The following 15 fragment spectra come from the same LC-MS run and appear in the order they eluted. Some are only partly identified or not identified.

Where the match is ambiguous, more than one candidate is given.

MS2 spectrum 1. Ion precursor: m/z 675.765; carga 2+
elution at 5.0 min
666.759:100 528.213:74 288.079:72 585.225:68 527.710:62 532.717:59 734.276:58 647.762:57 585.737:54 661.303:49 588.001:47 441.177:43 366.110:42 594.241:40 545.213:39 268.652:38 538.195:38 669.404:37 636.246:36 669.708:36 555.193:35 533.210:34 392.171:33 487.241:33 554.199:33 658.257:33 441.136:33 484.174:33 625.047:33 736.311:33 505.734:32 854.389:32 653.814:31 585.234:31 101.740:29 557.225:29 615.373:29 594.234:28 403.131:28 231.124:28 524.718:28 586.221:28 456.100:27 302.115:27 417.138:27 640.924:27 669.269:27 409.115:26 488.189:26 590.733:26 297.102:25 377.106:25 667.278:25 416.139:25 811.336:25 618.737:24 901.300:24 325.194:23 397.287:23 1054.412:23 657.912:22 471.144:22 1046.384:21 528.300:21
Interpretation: GGGDDSKHGAGDDY
P(correct): 90%
Theoretical neutral mass: 1349.5120 Da; Cleavages seen: 6 of 13; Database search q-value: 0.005; Observed mass: 1349.515 Da
Interpreted peaks:
666.759 parent-H2O++
528.213 b(12)++ 13C
288.079 int GDD
585.225 b(13)++
527.710 b(12)++
532.717 y(10)++
734.276 y(7)+
736.311 b(8)-H2O+
811.336 b(9)+
618.737 y(12)++
1054.412 b(12)+
471.144 b(6)-H2O+

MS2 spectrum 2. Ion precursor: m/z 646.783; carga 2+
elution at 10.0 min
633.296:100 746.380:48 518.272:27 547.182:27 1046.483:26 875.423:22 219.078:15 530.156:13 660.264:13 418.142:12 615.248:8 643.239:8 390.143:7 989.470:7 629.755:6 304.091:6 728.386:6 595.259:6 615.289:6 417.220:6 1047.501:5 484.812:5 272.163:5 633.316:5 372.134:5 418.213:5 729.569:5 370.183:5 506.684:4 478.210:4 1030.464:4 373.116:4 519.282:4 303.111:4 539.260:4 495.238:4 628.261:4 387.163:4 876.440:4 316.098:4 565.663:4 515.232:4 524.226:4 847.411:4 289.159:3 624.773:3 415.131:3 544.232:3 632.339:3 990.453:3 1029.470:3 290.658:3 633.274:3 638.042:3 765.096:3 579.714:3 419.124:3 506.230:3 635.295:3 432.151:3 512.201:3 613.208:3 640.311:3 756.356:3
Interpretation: DMGNEIDTQNR
P(correct): 90%
Theoretical neutral mass: 1291.5463 Da; Cleavages seen: 8 of 10; Observed mass: 1291.551 Da
Interpreted peaks:
633.296 y(5)+
746.380 y(6)+
518.272 y(4)+
547.182 b(5)+
1046.483 y(9)+
875.423 y(7)+
219.078 a(2)+
530.156 b(5)-NH3+
660.264 b(6)+
418.142 b(4)+
643.239 b(6)-NH3+
390.143 a(4)+
989.470 y(8)+
304.091 b(3)+
615.289 y(5)-H2O+
417.220 y(3)+
1030.464 y(9)-NH3+ 13C
303.111 int MGN
495.238 y(8)++
515.232 y(9)-NH3++
289.159 y(2)+
1029.470 y(9)-NH3+

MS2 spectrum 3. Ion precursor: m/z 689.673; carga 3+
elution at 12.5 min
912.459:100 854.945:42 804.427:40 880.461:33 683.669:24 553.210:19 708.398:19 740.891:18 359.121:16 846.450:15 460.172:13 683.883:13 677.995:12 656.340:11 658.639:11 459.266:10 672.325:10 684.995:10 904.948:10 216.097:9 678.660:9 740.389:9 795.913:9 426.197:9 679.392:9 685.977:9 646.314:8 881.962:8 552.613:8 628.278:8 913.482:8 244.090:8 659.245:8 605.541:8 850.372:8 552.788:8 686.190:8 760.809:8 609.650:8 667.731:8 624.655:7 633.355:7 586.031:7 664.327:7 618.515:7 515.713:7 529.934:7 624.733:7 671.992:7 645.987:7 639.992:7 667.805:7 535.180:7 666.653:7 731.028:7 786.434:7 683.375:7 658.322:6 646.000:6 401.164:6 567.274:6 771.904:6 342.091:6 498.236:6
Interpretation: DQDTQDTTATEKGLRM(ox)LK
P(correct): 60%
Observed mass: 2065.997 Da
Interpreted peaks:
912.459 y(16)++
854.945 y(15)++
804.427 y(14)++
880.461 y(16)-CH4SO++
683.669 parent-H2O+++
708.398 y(13)-CH4SO++
359.121 b(3)+
846.450 y(15)-NH3++
460.172 b(4)+
216.097 a(2)+
740.389 y(13)++
795.913 y(14)-NH3++
244.090 b(2)+
342.091 b(3)-NH3+

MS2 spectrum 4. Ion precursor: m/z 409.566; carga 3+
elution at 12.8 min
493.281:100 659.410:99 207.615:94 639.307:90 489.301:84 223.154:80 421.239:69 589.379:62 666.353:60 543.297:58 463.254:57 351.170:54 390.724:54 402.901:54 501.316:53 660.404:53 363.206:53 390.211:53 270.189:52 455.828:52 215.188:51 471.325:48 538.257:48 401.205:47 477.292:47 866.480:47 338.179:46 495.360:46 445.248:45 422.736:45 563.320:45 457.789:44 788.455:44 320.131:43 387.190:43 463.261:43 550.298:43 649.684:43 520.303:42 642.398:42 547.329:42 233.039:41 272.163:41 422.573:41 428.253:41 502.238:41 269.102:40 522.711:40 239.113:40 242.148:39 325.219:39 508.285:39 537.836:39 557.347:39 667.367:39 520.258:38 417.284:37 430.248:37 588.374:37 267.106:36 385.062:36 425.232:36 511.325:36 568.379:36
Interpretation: unknown
Observed mass: 1225.676 Da

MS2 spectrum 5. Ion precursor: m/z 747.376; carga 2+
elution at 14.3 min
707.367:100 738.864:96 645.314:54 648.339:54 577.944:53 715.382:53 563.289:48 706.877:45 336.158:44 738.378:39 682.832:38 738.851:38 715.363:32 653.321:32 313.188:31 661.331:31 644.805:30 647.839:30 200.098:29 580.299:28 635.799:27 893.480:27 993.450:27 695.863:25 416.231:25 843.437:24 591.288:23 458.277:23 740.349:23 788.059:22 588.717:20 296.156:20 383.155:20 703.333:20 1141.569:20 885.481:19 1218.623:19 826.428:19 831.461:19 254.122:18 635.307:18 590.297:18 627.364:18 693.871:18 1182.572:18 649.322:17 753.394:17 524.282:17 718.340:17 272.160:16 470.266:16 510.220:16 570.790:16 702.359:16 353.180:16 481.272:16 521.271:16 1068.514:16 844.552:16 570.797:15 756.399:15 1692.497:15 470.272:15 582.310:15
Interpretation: QALGGATKDMGKM(ox)LG
P(correct): 90%
Theoretical neutral mass: 1492.7378 Da; Cleavages seen: 5 of 14; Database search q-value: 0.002; Observed mass: 1492.737 Da
Interpreted peaks:
738.864 parent-NH3++
715.382 parent-CH4SO++
336.158 y(3)+
738.378 parent-H2O++
653.321 b(13)++
313.188 b(3)+
644.805 b(13)-NH3++
647.839 y(13)++
591.288 y(12)++
296.156 b(3)-NH3+
1141.569 b(12)-NH3+
272.160 y(3)-CH4SO+
353.180 b(4)-NH3+
521.271 y(5)+
570.797 b(12)-H2O++

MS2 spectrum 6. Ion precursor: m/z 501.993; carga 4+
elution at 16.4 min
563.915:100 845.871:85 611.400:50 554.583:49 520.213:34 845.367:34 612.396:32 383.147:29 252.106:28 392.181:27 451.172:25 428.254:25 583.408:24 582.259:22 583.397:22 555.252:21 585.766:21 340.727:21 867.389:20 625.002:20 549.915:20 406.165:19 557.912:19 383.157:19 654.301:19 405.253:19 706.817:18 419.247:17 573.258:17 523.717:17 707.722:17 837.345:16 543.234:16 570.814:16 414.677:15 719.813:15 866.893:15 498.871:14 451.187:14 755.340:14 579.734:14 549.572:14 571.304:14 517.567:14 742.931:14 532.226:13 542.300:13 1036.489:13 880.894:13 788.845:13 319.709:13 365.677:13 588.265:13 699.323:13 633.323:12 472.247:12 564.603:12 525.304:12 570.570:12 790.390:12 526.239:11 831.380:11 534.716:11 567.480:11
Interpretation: NHMHHEDQQVRYNALL
P(correct): 90%
Theoretical neutral mass: 2003.9384 Da; Cleavages seen: 7 of 15; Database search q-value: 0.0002; Observed mass: 2003.943 Da
Interpreted peaks:
563.915 b(13)+++
520.213 b(4)+
845.367 b(13)++
383.147 b(3)+
252.106 b(2)+
451.172 b(7)++
406.165 int HMH
706.817 b(11)++
880.894 b(14)++

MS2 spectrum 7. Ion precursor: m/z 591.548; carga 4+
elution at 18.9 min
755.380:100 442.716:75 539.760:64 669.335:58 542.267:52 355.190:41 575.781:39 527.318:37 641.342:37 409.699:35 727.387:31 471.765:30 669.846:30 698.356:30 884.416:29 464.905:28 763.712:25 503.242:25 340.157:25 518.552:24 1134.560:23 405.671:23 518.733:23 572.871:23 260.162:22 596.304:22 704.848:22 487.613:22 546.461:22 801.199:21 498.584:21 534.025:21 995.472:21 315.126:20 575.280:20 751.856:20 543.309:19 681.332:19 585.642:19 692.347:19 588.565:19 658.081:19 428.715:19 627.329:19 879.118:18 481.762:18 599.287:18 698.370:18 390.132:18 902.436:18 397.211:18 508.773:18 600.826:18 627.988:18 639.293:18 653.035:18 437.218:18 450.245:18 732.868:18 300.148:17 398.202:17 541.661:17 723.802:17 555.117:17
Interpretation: AQRADVGGEAAGTAINHSHM(ox)LLQ
P(correct): 90%
Theoretical neutral mass: 2362.1448 Da; Cleavages seen: 9 of 22; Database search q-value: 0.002; Observed mass: 2362.163 Da
Interpreted peaks:
755.380 b(8)+
442.716 b(9)++
669.335 y(12)++
542.267 b(5)+
641.342 b(6)+
727.387 a(8)+
698.356 b(7)+
884.416 b(9)+
260.162 y(2)+
704.848 y(13)++
995.472 y(8)+
681.332 b(7)-NH3+
902.436 y(18)-H2O++
732.868 b(16)-H2O++

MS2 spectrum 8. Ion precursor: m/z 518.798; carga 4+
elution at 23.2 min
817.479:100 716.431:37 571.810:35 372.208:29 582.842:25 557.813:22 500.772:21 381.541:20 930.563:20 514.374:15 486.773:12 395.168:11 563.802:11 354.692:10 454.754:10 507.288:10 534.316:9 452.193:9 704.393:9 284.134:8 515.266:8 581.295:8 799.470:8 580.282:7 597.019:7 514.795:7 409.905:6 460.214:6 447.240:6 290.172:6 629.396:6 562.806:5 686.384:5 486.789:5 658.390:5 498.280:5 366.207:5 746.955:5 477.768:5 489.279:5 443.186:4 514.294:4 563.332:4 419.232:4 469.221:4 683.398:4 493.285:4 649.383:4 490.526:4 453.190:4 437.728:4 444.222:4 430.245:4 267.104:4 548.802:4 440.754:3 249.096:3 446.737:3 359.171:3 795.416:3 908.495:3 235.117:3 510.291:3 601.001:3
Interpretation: (ac)-SHQGKKSIPHITSDRLLI
P(correct): 99%
Theoretical neutral mass: 2071.1538 Da; Cleavages seen: 13 of 17; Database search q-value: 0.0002; Observed mass: 2071.163 Da
Interpreted peaks:
817.479 y(7)+
716.431 y(6)+
571.810 b(10)++
582.842 y(10)++
381.541 b(10)+++
930.563 y(8)+
514.374 y(4)+
395.168 b(3)+
354.692 b(6)++
454.754 b(8)++
534.316 y(9)++
452.193 b(4)+
799.470 y(7)-H2O+
580.282 b(5)+
460.214 int TSDR
629.396 y(5)+
562.806 b(10)-H2O++
746.955 y(13)++
514.294 parent-H2O++++
419.232 b(11)+++
267.104 b(2)+
249.096 b(2)-H2O+
359.171 int SDR
795.416 b(7)+
908.495 b(8)+

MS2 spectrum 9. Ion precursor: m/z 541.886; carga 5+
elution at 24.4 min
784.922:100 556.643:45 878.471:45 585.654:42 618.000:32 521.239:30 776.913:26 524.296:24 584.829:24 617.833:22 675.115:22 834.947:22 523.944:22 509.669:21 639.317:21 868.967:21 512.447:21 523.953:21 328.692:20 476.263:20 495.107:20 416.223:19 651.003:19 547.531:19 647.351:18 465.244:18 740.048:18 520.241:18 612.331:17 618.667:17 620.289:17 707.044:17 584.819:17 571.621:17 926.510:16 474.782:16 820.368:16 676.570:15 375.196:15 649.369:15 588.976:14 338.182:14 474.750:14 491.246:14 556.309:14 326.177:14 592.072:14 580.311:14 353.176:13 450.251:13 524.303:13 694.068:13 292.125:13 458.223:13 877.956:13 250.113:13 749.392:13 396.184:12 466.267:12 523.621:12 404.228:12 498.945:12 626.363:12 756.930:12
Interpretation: FKAEYQSPSVGQSKGYFLFRPRN-(amid)
P(correct): 90%
Theoretical neutral mass: 2704.3874 Da; Cleavages seen: 8 of 22; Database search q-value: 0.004; Observed mass: 2704.394 Da
Interpreted peaks:
784.922 y(13)++
556.643 y(14)+++
585.654 y(15)+++
618.000 y(16)+++
639.317 b(5)+
868.967 y(15)-H2O++
523.953 y(13)+++ 13C
584.819 y(9)++
926.510 y(16)++
474.782 y(7)++
556.309 y(8)++
524.303 y(4)-NH3+
466.267 y(7)-NH3++
523.621 y(13)+++

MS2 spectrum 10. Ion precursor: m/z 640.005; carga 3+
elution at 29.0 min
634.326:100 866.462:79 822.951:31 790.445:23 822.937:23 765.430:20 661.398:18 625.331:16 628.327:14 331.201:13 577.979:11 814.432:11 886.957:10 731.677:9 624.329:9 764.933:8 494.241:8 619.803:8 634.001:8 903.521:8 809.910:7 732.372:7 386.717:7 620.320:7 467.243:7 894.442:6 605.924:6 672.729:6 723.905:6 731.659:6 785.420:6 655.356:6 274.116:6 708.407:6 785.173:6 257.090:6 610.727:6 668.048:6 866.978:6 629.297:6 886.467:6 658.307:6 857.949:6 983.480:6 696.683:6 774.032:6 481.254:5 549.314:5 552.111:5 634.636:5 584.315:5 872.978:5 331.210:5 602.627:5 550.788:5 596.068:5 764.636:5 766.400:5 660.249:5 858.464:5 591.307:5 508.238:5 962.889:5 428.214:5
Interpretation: WSDNWRGIIESKRASL
P(correct): 90%
Theoretical neutral mass: 1916.9857 Da; Cleavages seen: 7 of 15; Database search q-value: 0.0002; Observed mass: 1916.993 Da
Interpreted peaks:
634.326 parent-NH3+++
866.462 y(15)++
822.951 y(14)++
790.445 y(7)+
765.430 y(13)++
661.398 y(6)+
331.201 y(6)++
814.432 y(14)-NH3++
634.001 parent-H2O+++
903.521 y(8)+
386.717 y(7)-H2O++
274.116 b(2)+
708.407 y(12)++
629.297 b(10)++
857.949 y(15)-NH3++
508.238 b(8)++

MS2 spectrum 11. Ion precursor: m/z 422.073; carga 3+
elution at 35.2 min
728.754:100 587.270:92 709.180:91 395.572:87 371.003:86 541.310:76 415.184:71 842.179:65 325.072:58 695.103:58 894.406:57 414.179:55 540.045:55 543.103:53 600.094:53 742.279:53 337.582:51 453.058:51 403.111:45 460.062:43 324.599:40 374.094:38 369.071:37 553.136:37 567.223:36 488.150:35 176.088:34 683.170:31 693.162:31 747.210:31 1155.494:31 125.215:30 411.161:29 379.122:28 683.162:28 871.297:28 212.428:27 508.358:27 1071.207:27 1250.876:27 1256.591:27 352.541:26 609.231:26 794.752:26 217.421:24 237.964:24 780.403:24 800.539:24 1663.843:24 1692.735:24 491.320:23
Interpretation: none found
Observed mass: 1263.197 Da

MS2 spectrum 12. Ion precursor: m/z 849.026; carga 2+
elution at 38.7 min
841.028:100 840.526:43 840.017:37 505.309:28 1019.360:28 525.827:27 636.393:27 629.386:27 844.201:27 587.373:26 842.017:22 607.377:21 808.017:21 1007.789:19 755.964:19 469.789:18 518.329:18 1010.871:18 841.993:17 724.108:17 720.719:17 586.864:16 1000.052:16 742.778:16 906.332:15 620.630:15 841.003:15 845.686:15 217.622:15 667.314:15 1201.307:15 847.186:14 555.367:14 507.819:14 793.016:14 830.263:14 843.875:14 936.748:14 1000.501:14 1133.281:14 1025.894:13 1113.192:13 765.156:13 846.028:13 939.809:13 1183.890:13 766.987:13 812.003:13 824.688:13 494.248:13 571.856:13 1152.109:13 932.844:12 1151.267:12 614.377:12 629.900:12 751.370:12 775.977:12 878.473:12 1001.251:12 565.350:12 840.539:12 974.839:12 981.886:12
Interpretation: no peptide assigned
Observed mass: 1696.037 Da

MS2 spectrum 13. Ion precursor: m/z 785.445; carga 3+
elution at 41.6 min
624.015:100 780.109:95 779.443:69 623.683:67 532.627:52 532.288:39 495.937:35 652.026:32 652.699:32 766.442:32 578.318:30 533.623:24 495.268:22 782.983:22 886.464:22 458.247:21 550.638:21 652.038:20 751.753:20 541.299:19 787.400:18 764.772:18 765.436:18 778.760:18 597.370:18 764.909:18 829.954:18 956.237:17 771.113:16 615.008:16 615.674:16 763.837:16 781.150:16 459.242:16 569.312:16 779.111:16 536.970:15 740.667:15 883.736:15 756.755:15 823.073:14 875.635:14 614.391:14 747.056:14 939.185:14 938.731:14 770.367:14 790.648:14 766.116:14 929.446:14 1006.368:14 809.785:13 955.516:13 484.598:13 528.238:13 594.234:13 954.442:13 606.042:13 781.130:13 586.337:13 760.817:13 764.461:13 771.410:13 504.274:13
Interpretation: no confident match
Observed mass: 2353.313 Da

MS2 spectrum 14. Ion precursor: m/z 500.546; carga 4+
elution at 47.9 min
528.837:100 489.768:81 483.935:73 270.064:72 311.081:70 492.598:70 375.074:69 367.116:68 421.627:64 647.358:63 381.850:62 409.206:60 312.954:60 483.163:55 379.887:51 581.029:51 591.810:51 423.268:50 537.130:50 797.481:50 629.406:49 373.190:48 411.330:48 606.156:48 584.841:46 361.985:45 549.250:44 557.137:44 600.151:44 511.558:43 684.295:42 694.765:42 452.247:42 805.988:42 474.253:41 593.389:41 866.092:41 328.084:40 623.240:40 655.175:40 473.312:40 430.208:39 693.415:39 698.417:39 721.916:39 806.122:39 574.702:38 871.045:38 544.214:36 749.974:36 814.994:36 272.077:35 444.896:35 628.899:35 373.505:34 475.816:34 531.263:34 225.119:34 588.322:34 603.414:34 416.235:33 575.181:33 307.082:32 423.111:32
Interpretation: GAMLQIEALQEVLKKLKS
P(correct): 90%
Theoretical neutral mass: 1998.1547 Da; Cleavages seen: 6 of 17; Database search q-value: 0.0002; Observed mass: 1998.155 Da
Interpreted peaks:
629.406 y(11)++ 13C
373.190 b(4)+
593.389 y(10)++
693.415 y(12)++
749.974 y(13)++
628.899 y(11)++
603.414 y(5)+

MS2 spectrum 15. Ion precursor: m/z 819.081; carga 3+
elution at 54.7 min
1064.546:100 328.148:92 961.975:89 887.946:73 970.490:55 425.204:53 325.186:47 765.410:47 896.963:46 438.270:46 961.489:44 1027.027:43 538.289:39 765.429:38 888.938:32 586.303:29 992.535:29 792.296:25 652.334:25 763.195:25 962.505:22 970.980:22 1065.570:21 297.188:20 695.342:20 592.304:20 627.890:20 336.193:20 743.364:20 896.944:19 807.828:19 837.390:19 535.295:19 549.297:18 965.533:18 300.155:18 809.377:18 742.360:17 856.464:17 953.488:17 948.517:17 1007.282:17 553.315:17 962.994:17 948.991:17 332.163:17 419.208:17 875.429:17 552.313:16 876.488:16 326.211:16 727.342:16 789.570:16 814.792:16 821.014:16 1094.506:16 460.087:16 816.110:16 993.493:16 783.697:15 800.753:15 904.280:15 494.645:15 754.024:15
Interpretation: (ac)-GDLPLNINIQEPRWDQSTFLG
P(correct): 90%
Theoretical neutral mass: 2454.2179 Da; Cleavages seen: 7 of 20; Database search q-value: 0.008; Observed mass: 2454.221 Da
Interpreted peaks:
1064.546 y(18)++
328.148 b(3)+
425.204 b(4)+
325.186 int PLN
765.410 b(7)+
438.270 int LPLN
538.289 b(5)+
992.535 b(9)+
652.334 b(6)+
336.193 y(3)+
837.390 y(14)-NH3++
300.155 a(3)+
552.313 int PLNIN

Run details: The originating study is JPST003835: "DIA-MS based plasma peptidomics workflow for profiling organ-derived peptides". Species of origin: Mus musculus. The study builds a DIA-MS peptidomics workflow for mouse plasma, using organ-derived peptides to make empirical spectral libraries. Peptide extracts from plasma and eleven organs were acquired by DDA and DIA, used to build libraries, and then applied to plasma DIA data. These are peptides measured without any protease digest. Spectrometer: timsTOF HT.